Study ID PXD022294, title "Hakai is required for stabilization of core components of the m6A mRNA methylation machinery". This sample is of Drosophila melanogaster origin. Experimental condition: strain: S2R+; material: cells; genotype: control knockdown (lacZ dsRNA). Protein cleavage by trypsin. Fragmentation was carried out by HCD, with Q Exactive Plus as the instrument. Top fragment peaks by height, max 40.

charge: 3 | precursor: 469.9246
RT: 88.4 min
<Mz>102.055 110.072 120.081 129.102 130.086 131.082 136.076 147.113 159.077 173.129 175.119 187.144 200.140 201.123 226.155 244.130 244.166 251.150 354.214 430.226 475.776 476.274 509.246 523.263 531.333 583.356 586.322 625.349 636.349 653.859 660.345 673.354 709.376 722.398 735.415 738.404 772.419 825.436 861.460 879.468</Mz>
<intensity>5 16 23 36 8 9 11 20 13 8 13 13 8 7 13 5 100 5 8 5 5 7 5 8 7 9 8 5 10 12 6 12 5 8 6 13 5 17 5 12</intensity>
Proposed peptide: TGNLHLVSGVADPK [secure, 99%]
Elemental formula: C61H102N18O20
Precursor mass error: +0.1 ppm
Intensity explained: 64%
Backbone bonds with an ion: 10 of 13
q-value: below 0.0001
From protein: Protein 4.1 homolog (cora, Q9V8R9)
Protein positions: 854-867
Protein's organism: Drosophila melanogaster
Order not shown by the fragments: N3-H5, A11-D12
Assignments:
imm(H): 110.072
y1-H2O: 129.102
y1-NH3: 130.086
a2: 131.082
y1: 147.113
b2: 159.077
y2-H2O: 226.155
int VSG: 244.130
y2: 244.166
int LH: 251.150
y4: 430.226
b5: 523.263
y6: 586.322
y12++: 625.349
b6: 636.349
y13++: 653.859
y7: 673.354
b7: 735.415
y8: 772.419
b9-H2O: 861.460
b9: 879.468